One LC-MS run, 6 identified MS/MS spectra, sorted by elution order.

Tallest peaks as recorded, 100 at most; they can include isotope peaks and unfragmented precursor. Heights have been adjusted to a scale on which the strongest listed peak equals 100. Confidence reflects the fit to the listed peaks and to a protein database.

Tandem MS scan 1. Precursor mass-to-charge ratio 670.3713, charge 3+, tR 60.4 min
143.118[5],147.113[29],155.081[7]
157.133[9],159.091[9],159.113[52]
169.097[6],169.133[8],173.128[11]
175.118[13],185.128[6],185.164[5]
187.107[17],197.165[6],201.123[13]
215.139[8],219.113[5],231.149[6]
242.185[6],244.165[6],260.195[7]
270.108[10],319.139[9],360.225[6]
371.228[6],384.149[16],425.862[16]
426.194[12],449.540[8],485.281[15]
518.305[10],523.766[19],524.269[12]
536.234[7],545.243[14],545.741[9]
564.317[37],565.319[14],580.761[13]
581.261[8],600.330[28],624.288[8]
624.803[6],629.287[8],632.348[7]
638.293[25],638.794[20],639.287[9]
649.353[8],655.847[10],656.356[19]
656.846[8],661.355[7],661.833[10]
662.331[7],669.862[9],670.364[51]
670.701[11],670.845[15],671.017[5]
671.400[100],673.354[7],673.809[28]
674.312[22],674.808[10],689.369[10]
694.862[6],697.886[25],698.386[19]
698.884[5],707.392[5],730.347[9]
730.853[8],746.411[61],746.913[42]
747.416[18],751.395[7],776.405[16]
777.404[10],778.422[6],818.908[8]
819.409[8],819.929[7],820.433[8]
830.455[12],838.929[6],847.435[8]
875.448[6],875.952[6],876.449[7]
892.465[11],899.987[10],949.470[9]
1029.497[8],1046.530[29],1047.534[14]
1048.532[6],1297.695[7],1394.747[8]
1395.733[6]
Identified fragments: 147.113 -> y1; 260.195 -> y2; 1297.695 -> y11; 649.353 -> y11++; 1394.747 -> y12; 697.886 -> y12++; 746.411 -> y13++; 819.929 -> y14++; 242.185 -> b2; 371.228 -> b3; 518.305 -> b4; 818.908 -> b14++; 875.448 -> b15++; 689.369 -> y12-NH3++; 698.386 -> y12++ iso1; 698.884 -> y12++ iso2; 746.913 -> y13++ iso1; 747.416 -> y13++ iso2; 819.409 -> b14++ iso1; 820.433 -> y14++ iso1; 875.952 -> b15++ iso1; 876.449 -> b15++ iso2
Proposed peptide: KIEFPPPNEEARLDILK
Confidence: very high
Precursor error: -3.6 ppm
Taxon: Homo sapiens

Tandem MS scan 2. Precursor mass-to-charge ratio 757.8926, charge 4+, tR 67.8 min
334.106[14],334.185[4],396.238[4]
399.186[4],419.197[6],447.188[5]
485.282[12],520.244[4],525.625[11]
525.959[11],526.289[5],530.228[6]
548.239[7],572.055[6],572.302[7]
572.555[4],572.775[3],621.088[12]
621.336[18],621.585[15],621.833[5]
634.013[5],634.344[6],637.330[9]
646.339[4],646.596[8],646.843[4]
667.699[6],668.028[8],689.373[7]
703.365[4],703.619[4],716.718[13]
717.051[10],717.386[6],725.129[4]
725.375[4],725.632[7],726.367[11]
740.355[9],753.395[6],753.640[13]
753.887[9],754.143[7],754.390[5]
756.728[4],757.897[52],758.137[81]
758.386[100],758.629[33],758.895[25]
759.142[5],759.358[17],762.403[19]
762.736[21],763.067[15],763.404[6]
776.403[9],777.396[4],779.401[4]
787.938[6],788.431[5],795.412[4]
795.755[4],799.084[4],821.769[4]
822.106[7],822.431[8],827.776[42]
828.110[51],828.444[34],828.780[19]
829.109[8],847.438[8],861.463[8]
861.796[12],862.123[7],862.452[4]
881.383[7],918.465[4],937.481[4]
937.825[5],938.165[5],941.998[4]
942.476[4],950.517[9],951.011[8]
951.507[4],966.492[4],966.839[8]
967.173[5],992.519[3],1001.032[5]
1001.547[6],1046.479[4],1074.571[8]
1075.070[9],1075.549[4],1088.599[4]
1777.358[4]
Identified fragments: 396.238 -> y10+++; 787.938 -> y14++; 525.625 -> y14+++; 950.517 -> y17++; 634.013 -> y17+++; 1001.032 -> y18++; 667.699 -> y18+++; 1074.571 -> y19++; 716.718 -> y19+++; 762.403 -> y20+++; 795.412 -> y21+++; 827.776 -> y22+++; 861.463 -> y23+++; 937.481 -> y25+++; 966.492 -> y26+++; 725.129 -> y26++++; 334.106 -> b3; 447.188 -> b4; 548.239 -> b5; 941.998 -> y17-NH3++; 992.519 -> y18-NH3++; 530.228 -> b5-H2O; 419.197 -> a4; 520.244 -> a5; 753.395 -> precursor-H2O++++; 753.640 -> precursor-NH3++++; 757.897 -> precursor++++; 334.185 -> internal-PVH; 525.959 -> y14+++ iso1; 526.289 -> y14+++ iso2; 634.344 -> y17+++ iso1; 668.028 -> y18+++ iso1; 717.051 -> y19+++ iso1; 717.386 -> y19+++ iso2; 725.375 -> y26++++ iso1; 725.632 -> y26++++ iso2; 753.887 -> precursor-NH3++++ iso1; 754.143 -> precursor-NH3++++ iso2; 754.390 -> precursor-NH3++++ iso3; 762.736 -> y20+++ iso1; 763.067 -> y20+++ iso2; 763.404 -> y20+++ iso3; 828.110 -> y22+++ iso1; 828.444 -> y22+++ iso2; 828.780 -> y22+++ iso3; 861.796 -> y23+++ iso1; 951.011 -> y17++ iso1; 951.507 -> y17++ iso2; 1075.070 -> y19++ iso1
Proposed peptide: MSDLTPVHFTPLDSSVDRVGLITRSER
Confidence: very high
Precursor error: -1.1 ppm
Taxon: Homo sapiens

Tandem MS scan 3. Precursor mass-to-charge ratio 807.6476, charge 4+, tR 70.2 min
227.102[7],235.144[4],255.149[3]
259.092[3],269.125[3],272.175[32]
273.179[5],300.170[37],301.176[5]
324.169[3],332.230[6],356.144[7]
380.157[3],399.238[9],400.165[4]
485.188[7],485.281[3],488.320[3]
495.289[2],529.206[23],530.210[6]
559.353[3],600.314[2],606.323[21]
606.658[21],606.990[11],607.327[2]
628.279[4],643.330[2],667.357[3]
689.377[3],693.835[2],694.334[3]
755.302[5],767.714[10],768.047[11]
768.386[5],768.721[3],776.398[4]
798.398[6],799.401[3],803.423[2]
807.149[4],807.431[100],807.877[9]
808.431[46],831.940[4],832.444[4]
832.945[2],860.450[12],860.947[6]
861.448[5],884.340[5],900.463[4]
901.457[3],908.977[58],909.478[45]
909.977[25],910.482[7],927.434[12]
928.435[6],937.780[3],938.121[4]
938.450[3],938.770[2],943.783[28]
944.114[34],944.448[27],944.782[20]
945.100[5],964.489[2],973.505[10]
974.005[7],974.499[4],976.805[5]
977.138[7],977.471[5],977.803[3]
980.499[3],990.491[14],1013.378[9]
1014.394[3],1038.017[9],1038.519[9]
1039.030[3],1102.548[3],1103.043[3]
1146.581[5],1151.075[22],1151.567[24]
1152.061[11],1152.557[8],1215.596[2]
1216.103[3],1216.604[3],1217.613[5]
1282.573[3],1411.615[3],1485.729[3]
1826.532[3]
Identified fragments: 332.230 -> y3; 488.320 -> y5; 559.353 -> y6; 980.499 -> y9; 803.423 -> y15++; 831.940 -> y16++; 860.450 -> y17++; 908.977 -> y18++; 606.323 -> y18+++; 973.505 -> y19++; 1038.017 -> y20++; 1102.548 -> y21++; 1151.075 -> y22++; 767.714 -> y22+++; 1215.596 -> y23++; 943.783 -> y28+++; 976.805 -> y29+++; 300.170 -> b2; 399.238 -> b3; 667.357 -> b7; 798.398 -> b8; 927.434 -> b9; 1282.573 -> b12; 1411.615 -> b13; 900.463 -> y18-NH3++; 964.489 -> y19-H2O++; 272.175 -> a2; 227.102 -> internal-EP; 259.092 -> internal-EE; 269.125 -> internal-PGGG; 356.144 -> internal-EPE; 400.165 -> internal-PGGGM; 485.188 -> internal-EPEE; 529.206 -> internal-PGGGME; 273.179 -> a2 iso1; 301.176 -> b2 iso1; 530.210 -> internal-PGGGME iso1; 606.658 -> y18+++ iso1; 606.990 -> y18+++ iso2; 607.327 -> y18+++ iso3; 768.047 -> y22+++ iso1; 768.386 -> y22+++ iso2; 768.721 -> y22+++ iso3; 799.401 -> b8 iso1; 832.444 -> y16++ iso1; 832.945 -> y16++ iso2; 860.947 -> y17++ iso1; 861.448 -> y17++ iso2; 909.478 -> y18++ iso1; 909.977 -> y18++ iso2; 910.482 -> y18++ iso3; 928.435 -> b9 iso1; 944.114 -> y28+++ iso1; 944.448 -> y28+++ iso2; 944.782 -> y28+++ iso3; 974.005 -> y19++ iso1; 974.499 -> y19++ iso2; 977.138 -> y29+++ iso1; 977.471 -> y29+++ iso2; 977.803 -> y29+++ iso3; 1038.519 -> y20++ iso1; 1039.030 -> y20++ iso2; 1103.043 -> y21++ iso1; 1216.103 -> y23++ iso1; 1216.604 -> y23++ iso2
Proposed peptide: WIVPGGGMEPEEEPGGAAVREVYEEAGVKGK
Confidence: very high
Precursor error: +0.3 ppm

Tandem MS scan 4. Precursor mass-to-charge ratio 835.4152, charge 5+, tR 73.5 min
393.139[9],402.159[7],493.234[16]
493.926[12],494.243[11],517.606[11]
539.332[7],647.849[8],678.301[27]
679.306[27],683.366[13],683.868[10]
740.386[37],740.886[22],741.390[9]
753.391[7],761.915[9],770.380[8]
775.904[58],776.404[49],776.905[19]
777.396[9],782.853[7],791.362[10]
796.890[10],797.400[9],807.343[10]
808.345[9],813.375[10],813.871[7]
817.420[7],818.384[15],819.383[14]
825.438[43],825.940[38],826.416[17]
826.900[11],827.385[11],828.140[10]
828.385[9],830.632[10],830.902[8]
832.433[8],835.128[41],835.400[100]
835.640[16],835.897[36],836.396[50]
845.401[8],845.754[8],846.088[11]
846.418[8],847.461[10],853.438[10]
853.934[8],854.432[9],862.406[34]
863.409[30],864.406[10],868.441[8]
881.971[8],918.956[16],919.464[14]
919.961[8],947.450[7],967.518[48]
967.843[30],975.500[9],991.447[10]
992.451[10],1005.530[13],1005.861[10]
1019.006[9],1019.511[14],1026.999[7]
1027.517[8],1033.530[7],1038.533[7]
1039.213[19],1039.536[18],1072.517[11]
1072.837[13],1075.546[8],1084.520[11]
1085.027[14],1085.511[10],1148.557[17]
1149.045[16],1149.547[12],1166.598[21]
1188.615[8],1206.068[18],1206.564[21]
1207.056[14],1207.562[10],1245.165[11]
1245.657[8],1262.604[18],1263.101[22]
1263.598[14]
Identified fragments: 847.461 -> y7; 1019.511 -> y9; 753.391 -> y14++; 796.890 -> y15++; 853.438 -> y16++; 918.956 -> y17++; 975.500 -> y18++; 1026.999 -> y19++; 1084.520 -> y20++; 1148.557 -> y22++; 1206.068 -> y23++; 1262.604 -> y24++; 647.849 -> b12++; 683.366 -> b13++; 740.386 -> b14++; 493.926 -> b14+++; 775.904 -> b15++; 517.606 -> b15+++; 825.438 -> b16++; 881.971 -> b17++; 683.868 -> b13++ iso1; 740.886 -> b14++ iso1; 741.390 -> b14++ iso2; 776.404 -> b15++ iso1; 776.905 -> b15++ iso2; 825.940 -> b16++ iso1; 853.934 -> y16++ iso1; 854.432 -> y16++ iso2; 919.464 -> y17++ iso1; 919.961 -> y17++ iso2; 1085.027 -> y20++ iso1; 1206.564 -> y23++ iso1; 1207.056 -> y23++ iso2; 1207.562 -> y23++ iso3; 1263.101 -> y24++ iso1; 1263.598 -> y24++ iso2
Proposed peptide: KPRPTRAEGSDVANAVLDGADCIMLSGETAKGDYPLEAVR
Confidence: high
Precursor error: -5.6 ppm
Taxon: Homo sapiens

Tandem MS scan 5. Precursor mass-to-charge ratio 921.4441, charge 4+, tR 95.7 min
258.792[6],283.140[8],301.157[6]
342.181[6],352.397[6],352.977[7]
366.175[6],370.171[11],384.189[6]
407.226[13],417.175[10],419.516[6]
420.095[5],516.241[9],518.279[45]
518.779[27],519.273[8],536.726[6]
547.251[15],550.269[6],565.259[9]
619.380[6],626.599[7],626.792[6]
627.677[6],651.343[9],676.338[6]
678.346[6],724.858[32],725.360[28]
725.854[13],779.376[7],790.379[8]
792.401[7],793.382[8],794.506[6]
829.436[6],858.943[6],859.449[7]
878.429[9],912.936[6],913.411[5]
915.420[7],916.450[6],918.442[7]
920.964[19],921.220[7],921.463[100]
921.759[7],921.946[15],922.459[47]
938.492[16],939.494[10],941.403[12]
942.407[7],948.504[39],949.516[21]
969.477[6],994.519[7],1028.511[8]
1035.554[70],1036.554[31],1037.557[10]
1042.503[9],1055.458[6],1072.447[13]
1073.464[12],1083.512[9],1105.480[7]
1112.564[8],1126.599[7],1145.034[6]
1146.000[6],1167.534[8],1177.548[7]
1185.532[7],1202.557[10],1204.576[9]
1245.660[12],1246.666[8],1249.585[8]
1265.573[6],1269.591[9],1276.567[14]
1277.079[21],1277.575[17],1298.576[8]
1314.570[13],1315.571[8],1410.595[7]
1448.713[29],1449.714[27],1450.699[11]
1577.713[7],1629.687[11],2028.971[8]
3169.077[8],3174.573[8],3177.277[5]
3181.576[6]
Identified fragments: 407.226 -> y3; 619.380 -> y5; 938.492 -> y8; 1035.554 -> y9; 518.279 -> y9++; 916.450 -> y24+++; 301.157 -> b4; 565.259 -> b6; 678.346 -> b7; 1265.573 -> b12; 283.140 -> b4-H2O; 384.189 -> b5-H2O; 547.251 -> b6-H2O; 1145.034 -> b21-H2O++; 366.175 -> internal-IHD; 417.175 -> internal-PGFD; 516.241 -> internal-PGFDV; 518.779 -> y9++ iso1; 939.494 -> y8 iso1; 1036.554 -> y9 iso1; 1037.557 -> y9 iso2
Proposed peptide: GATATYIEEDDVNNYSIHDVVMPLPGFDVIYPK
Confidence: high
Precursor error: -2.1 ppm
Taxon: Homo sapiens

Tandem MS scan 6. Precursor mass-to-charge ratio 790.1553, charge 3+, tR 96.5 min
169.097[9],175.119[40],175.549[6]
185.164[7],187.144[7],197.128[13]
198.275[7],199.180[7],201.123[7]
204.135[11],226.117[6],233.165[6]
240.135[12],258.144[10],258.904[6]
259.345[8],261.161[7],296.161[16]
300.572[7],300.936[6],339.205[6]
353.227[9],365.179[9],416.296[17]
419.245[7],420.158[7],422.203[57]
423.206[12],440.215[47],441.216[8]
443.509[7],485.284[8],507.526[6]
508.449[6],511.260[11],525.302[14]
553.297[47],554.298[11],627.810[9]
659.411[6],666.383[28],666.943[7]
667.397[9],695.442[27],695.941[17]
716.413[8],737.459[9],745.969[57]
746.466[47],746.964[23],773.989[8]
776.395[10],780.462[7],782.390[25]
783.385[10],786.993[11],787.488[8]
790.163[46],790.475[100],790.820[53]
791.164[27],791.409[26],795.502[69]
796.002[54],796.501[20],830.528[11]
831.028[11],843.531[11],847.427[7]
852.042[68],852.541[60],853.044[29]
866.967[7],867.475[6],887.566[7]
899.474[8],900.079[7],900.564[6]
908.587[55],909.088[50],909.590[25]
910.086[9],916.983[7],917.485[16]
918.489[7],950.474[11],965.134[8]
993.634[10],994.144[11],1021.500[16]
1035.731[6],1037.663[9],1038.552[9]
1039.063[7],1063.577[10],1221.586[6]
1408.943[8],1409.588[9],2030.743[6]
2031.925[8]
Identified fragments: 175.119 -> y1; 695.442 -> y12++; 745.969 -> y13++; 795.502 -> y14++; 852.042 -> y15++; 908.587 -> y16++; 965.134 -> y17++; 993.634 -> y18++; 296.161 -> b3; 440.215 -> b5; 553.297 -> b6; 666.383 -> b7; 737.459 -> y13-NH3++; 786.993 -> y14-NH3++; 843.531 -> y15-NH3++; 900.079 -> y16-NH3++; 365.179 -> b4-H2O; 422.203 -> b5-H2O; 197.128 -> a2; 525.302 -> a6; 790.163 -> precursor+++; 201.123 -> internal-VT; 240.135 -> internal-SGL-H2O; 258.144 -> internal-SGL; 423.206 -> b5-H2O iso1; 441.216 -> b5 iso1; 554.298 -> b6 iso1; 695.941 -> y12++ iso1; 746.466 -> y13++ iso1; 746.964 -> y13++ iso2; 787.488 -> y14-NH3++ iso1; 796.002 -> y14++ iso1; 796.501 -> y14++ iso2; 852.541 -> y15++ iso1; 853.044 -> y15++ iso2; 909.088 -> y16++ iso1; 909.590 -> y16++ iso2; 910.086 -> y16++ iso3; 994.144 -> y18++ iso1
Proposed peptide: (pyro)-QLASGLLLVTGPLVLNRVPLRR
Confidence: high
Precursor error: -1.6 ppm
Taxon: Homo sapiens

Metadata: Source species: Homo sapiens. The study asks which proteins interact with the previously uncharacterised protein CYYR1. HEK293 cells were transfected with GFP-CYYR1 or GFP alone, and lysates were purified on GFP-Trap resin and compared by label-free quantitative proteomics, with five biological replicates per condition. Conditions of this sample: strain: HEK293; material: cell lysate; extract: GFP-Trap affinity pull-down. Enzymatic digestion was performed using trypsin. Data were collected with HCD fragmentation on Q Exactive HF-X.